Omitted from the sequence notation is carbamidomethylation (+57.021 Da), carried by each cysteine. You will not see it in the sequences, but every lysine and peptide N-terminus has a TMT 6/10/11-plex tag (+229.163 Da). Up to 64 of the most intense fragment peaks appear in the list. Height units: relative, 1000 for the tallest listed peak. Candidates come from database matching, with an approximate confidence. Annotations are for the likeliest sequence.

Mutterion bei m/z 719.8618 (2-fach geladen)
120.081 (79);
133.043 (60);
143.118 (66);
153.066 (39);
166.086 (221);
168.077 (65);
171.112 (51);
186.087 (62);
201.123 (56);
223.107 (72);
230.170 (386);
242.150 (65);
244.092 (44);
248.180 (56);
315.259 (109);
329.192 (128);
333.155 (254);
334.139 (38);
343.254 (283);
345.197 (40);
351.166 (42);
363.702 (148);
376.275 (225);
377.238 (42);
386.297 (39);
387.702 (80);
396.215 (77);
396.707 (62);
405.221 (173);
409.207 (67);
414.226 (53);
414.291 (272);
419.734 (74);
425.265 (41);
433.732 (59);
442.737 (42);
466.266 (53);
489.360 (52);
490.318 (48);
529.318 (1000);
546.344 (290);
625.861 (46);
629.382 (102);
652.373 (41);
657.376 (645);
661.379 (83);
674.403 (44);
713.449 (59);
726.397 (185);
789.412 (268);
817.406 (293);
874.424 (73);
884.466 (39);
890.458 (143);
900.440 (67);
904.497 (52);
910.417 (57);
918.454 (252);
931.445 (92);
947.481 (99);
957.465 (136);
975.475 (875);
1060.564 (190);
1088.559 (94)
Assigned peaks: imm(F) (120.081) | imm(C(cam)) (133.043) | internal GL-CO (143.118) | y1+ (166.086) | internal GL (171.112) | internal QG (186.087) | y2+ (223.107) | cleaved tag (230.170) | internal LQ (242.150) | internal DQ (244.092) | a1+ (315.259) | y3-H2O+ (333.155) | y3-NH3+ (334.139) | b1+ (343.254) | y3+ (351.166) | a2+ (386.297) | b2+ (414.291) | b3+ (529.318) | a4+ (629.382) | b4+ (657.376) | a5+ (789.412) | b5+ (817.406) | a6+ (890.458) | b6-H2O+ (900.440) | b6+ (918.454) | a7+ (947.481) | b7-H2O+ (957.465) | b7+ (975.475) | a8+ (1060.564) | b8+ (1088.559)
Proposed peptides: {"LADQCTGLQGF": "99%"}
Modifications: only the fixed ones
Precursor mass error: -2.4 ppm
Explained intensity: 70%
Stretches of unproven order: none

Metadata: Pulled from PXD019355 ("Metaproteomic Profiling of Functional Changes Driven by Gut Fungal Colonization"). Biological source: Mus musculus. Sample details: material: jejunal tissue. Cleaved with trypsin. Instrument: Orbitrap Fusion Lumos; fragmentation: HCD.